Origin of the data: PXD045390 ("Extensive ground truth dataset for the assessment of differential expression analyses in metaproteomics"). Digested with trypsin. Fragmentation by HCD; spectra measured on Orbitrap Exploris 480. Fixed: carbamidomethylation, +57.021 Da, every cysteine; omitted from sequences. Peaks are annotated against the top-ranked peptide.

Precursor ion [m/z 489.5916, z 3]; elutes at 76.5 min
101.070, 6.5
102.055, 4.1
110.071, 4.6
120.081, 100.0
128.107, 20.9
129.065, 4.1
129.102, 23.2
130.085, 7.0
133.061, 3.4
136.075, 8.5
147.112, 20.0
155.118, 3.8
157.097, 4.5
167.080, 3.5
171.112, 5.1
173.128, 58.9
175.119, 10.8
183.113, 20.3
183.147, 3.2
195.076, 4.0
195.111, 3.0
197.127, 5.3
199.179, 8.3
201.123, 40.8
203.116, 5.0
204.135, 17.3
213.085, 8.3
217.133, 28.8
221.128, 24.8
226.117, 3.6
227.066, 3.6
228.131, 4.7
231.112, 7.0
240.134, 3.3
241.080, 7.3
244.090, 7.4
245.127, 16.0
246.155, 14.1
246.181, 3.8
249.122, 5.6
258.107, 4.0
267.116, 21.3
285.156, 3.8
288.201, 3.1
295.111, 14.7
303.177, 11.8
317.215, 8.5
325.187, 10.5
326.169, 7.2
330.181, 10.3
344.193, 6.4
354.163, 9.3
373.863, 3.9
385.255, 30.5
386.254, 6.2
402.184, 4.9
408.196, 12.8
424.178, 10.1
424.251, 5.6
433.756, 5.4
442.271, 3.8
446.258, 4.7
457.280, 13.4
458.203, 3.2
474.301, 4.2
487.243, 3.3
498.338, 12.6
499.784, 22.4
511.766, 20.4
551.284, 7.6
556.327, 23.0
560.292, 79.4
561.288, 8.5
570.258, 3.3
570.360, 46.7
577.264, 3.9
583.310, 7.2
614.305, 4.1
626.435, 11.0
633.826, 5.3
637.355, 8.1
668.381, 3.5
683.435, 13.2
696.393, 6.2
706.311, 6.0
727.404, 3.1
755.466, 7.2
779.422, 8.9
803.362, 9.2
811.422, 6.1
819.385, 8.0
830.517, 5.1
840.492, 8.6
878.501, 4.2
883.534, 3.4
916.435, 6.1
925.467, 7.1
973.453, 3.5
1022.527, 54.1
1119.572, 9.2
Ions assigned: 147.112 = y1 +K, 204.135 = y2 +G, 317.215 = y3 +L, 446.258 = y4 +E, 583.310 = y5 +H, 696.393 = y6 +L, 811.422 = y7 +D, 925.467 = y8 +N, 1022.527 = y9 +P, 511.766 = y9++, 1119.572 = y10 +P, 560.292 = y10++, 373.863 = y10+++, 633.826 = y11++ +F, 201.123 = b2 +VT, 129.102 = y1-H2O, 130.085 = y1-NH3, 551.284 = y10-H2O++, 183.113 = b2-H2O, 330.181 = b3-H2O, 173.128 = a2, 171.112 = internal LG, 195.111 = internal PP, 217.133 = internal FP-CO, 221.128 = internal TF-CO, 231.112 = internal TF-H2O, 245.127 = internal FP, 249.122 = internal TF, 424.178 = internal PPND, 706.311 = internal PNDLHE, 102.055 = imm. E, 110.071 = imm. H, 120.081 = imm. F
Proposed peptide: VTFPPNDLHELGK (very strong)
Modified residues: none
Monoisotopic mass: 1465.7565 Da
Backbone bonds with an ion: 11 of 12
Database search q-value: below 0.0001
Observed mass: 1465.753 Da